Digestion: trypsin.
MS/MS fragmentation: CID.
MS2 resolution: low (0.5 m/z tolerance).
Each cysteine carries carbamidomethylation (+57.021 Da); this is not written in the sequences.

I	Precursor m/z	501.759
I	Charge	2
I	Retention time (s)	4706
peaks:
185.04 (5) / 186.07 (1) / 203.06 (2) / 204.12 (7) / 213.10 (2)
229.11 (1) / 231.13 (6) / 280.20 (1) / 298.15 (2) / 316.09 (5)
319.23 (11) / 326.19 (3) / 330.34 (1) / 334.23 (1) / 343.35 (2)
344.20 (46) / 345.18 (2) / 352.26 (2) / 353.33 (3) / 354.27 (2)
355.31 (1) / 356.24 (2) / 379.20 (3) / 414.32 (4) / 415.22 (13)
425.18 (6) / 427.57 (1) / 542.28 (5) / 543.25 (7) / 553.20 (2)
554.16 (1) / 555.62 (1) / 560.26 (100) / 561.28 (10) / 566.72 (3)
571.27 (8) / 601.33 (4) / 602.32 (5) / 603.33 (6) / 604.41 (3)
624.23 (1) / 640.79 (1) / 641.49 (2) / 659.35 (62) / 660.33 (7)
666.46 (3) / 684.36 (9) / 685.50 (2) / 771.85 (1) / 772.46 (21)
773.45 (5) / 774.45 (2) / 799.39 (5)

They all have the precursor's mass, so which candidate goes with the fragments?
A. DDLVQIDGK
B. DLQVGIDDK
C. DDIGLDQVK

A, namely DDLVQIDGK.

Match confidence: 0.99
Peak labels:
204.12: y2
319.23: y3
560.26: y5
659.35: y6
772.46: y7
231.13: b2
344.20: b3
571.27: b5
684.36: b6
799.39: b7
414.32: y4-18
542.28: y5-18
326.19: b3-18
425.18: b4-18
666.46: b6-18
203.06: a2
316.09: a3
415.22: y4-17 or a4
561.28: y5 iso1
660.33: y6 iso1
685.50: b6 iso1
773.45: y7 iso1